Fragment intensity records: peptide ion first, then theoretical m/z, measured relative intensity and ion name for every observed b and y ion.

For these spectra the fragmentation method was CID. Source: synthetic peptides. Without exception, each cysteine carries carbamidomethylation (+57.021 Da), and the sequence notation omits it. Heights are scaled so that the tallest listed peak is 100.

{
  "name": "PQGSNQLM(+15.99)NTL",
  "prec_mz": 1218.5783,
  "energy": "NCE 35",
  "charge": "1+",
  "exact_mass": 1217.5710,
  "mass_to_charge": [484.215, 494.228, 607.312, 612.274, 725.358, 735.371, 849.413, 872.393, 936.445, 986.436, 993.467, 1087.484, 1121.526],
  "y": [31, 15, 26, 91, 69, 18, 6, 53, 8, 100, 69, 92, 21],
  "ann": ["b5", "y4", "y5", "b6", "b7", "y6", "y7", "b8", "y8", "b9", "y9", "b10", "y10"]
}

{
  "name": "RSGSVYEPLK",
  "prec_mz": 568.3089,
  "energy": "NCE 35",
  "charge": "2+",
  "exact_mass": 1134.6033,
  "mass_to_charge": [244.140, 260.197, 301.162, 325.181, 325.666, 357.250, 374.716, 388.194, 390.188, 418.232, 438.714, 446.742, 486.292, 487.262, 490.258, 495.256, 649.356, 650.326, 748.424, 779.368, 835.456, 876.421, 892.477, 979.509, 989.505],
  "y": [4, 5, 4, 2, 2, 45, 3, 3, 9, 2, 8, 15, 9, 12, 4, 5, 6, 11, 2, 100, 4, 4, 5, 4, 37],
  "ann": ["b2", "y2", "b3", "y5++", "b6++", "y3", "y6++", "b4", "b7++", "y7++", "b8++", "y8++", "y4", "b5", "y9++", "b9++", "y5", "b6", "y6", "b7", "y7", "b8", "y8", "y9", "b9"]
}

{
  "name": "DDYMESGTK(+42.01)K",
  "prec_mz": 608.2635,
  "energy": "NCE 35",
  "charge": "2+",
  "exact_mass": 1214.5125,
  "mass_to_charge": [231.061, 317.218, 394.124, 411.705, 418.266, 475.287, 493.237, 525.165, 535.211, 550.750, 562.320, 654.208, 691.362, 741.240, 798.261, 822.403, 899.309, 985.466, 1069.414],
  "y": [6, 15, 54, 3, 12, 39, 75, 30, 2, 12, 85, 40, 100, 19, 5, 73, 10, 19, 20],
  "ann": ["b2", "y2", "b3", "y7++", "y3", "y4", "y8++", "b4", "b9++", "y9++", "y5", "b5", "y6", "b6", "b7", "y7", "b8", "y8", "b9"]
}

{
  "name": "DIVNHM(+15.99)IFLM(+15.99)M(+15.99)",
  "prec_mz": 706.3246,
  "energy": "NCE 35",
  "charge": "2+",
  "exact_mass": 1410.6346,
  "mass_to_charge": [229.118, 313.089, 328.187, 426.173, 442.230, 542.735, 550.284, 573.241, 579.289, 592.269, 623.802, 648.811, 686.325, 726.324, 833.361, 839.408, 970.419, 986.476, 1084.462, 1099.560, 1183.531, 1246.596],
  "y": [2, 52, 2, 48, 1, 3, 4, 72, 5, 18, 29, 3, 6, 8, 4, 100, 5, 86, 11, 94, 4, 41],
  "ann": ["b2", "y2", "b3", "y3", "b4", "y8++", "b9++", "y4", "b5", "y9++", "b10++", "y10++", "y5", "b6", "y6", "b7", "y7", "b8", "y8", "b9", "y9", "b10"]
}

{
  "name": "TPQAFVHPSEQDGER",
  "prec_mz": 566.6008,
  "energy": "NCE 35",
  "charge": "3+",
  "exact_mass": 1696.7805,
  "mass_to_charge": [175.119, 199.108, 327.166, 361.183, 391.203, 398.203, 459.202, 476.210, 483.246, 527.731, 545.272, 547.767, 577.265, 604.269, 611.796, 644.340, 650.799, 669.310, 686.318, 733.311, 750.347, 762.342, 781.399, 798.874, 820.343, 917.396, 1054.455],
  "y": [3, 6, 1, 21, 9, 6, 100, 9, 6, 21, 6, 6, 7, 7, 3, 7, 39, 19, 84, 10, 53, 4, 24, 10, 7, 27, 3],
  "ann": ["y1", "b2", "b3", "y3", "b7++", "b4", "y8++", "y4", "b9++", "y9++", "b5", "b10++", "y10++", "y5", "b11++", "b6", "y11++", "b12++", "y12++", "y6", "y13++", "b14++", "b7", "y14++", "y7", "y8", "y9"]
}

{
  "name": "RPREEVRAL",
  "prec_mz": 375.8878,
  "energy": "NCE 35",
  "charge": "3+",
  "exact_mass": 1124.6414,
  "mass_to_charge": [132.102, 203.139, 205.635, 229.658, 254.161, 270.156, 294.179, 334.677, 359.240, 384.212, 410.262, 436.751, 458.309, 462.262, 485.277, 497.781, 587.351, 716.394],
  "y": [8, 7, 18, 1, 20, 19, 4, 39, 18, 8, 4, 20, 55, 34, 100, 13, 17, 10],
  "ann": ["y1", "y2", "b3++", "y4++", "b2", "b4++", "y5++", "b5++", "y3", "b6++", "b3", "y7++", "y4", "b7++", "y8++", "b8++", "y5", "y6"]
}

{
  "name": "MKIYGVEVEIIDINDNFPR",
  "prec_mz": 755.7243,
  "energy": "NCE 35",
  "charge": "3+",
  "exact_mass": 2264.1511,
  "mass_to_charge": [260.143, 272.172, 373.227, 381.680, 411.215, 419.240, 438.222, 495.736, 525.270, 533.283, 536.290, 552.278, 581.812, 593.312, 608.820, 638.354, 648.310, 673.341, 692.380, 695.868, 722.875, 762.353, 787.396, 809.431, 821.423, 836.931, 865.441, 866.945, 875.437, 920.491, 923.966, 946.973, 990.464, 997.501, 1003.515, 1046.027, 1049.534, 1103.548, 1162.618, 1216.632, 1275.702, 1390.729],
  "y": [4, 42, 8, 3, 1, 25, 9, 7, 8, 31, 6, 17, 28, 4, 8, 30, 39, 11, 38, 91, 8, 71, 8, 15, 10, 3, 5, 15, 41, 11, 25, 4, 99, 100, 6, 3, 24, 28, 35, 3, 13, 9],
  "ann": ["b2", "y2", "b3", "y6++", "b7++", "y3", "y7++", "y8++", "b9++", "y4", "b4", "y9++", "b10++", "b5", "y10++", "b11++", "y5", "y11++", "b6", "b12++", "y12++", "y6", "y13++", "b14++", "b7", "y14++", "y15++", "b15++", "y7", "b8", "b16++", "y16++", "y8", "b17++", "y17++", "b18++", "b9", "y9", "b10", "y10", "b11", "b12"]
}

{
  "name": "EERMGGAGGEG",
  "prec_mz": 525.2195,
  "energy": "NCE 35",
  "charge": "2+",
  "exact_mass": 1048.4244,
  "mass_to_charge": [205.082, 259.092, 262.103, 319.125, 330.642, 366.161, 390.162, 394.671, 396.177, 415.194, 423.182, 447.183, 460.698, 487.703, 504.205, 546.234, 635.245, 660.277, 731.314, 788.336, 791.346, 845.357],
  "y": [3, 2, 6, 20, 2, 1, 5, 4, 4, 4, 14, 66, 4, 100, 22, 7, 9, 6, 24, 3, 5, 19],
  "ann": ["y2", "b2", "y3", "y4", "b6++", "b7++", "y5", "b8++", "y9++", "b3", "b9++", "y6", "y10++", "b10++", "y7", "b4", "y8", "b6", "b7", "b8", "y9", "b9"]
}

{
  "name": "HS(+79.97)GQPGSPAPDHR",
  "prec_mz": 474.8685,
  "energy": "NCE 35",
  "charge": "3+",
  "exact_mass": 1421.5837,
  "mass_to_charge": [156.593, 175.119, 214.106, 262.632, 294.102, 298.151, 305.065, 312.178, 322.613, 346.677, 366.129, 390.193, 414.655, 427.205, 450.174, 467.230, 490.145, 498.700, 524.258, 559.771, 587.197, 595.295, 624.743, 643.270, 644.219, 692.347, 731.251, 779.379, 899.341],
  "y": [3, 2, 2, 22, 6, 1, 2, 40, 12, 100, 38, 15, 6, 6, 18, 10, 40, 1, 75, 1, 2, 12, 1, 2, 13, 59, 25, 3, 5],
  "ann": ["y2++", "y1", "y3++", "y4++", "b5++", "y5++", "b2", "y2", "b6++", "y6++", "b7++", "y7++", "b8++", "y3", "b9++", "y9++", "b4", "b10++", "y4", "y11++", "b5", "y5", "b12++", "y12++", "b6", "y6", "b7", "y7", "b9"]
}

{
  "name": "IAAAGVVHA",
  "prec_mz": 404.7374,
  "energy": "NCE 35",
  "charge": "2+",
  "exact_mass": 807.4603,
  "mass_to_charge": [185.128, 256.166, 312.677, 326.182, 327.203, 348.195, 360.214, 384.224, 482.272, 483.293, 553.309, 582.361, 624.346, 695.383, 719.420],
  "y": [6, 4, 100, 23, 43, 8, 56, 6, 6, 5, 12, 4, 20, 2, 5],
  "ann": ["b2", "b3", "y7++", "y3", "b4", "y8++", "b8++", "b5", "y5", "b6", "y6", "b7", "y7", "y8", "b8"]
}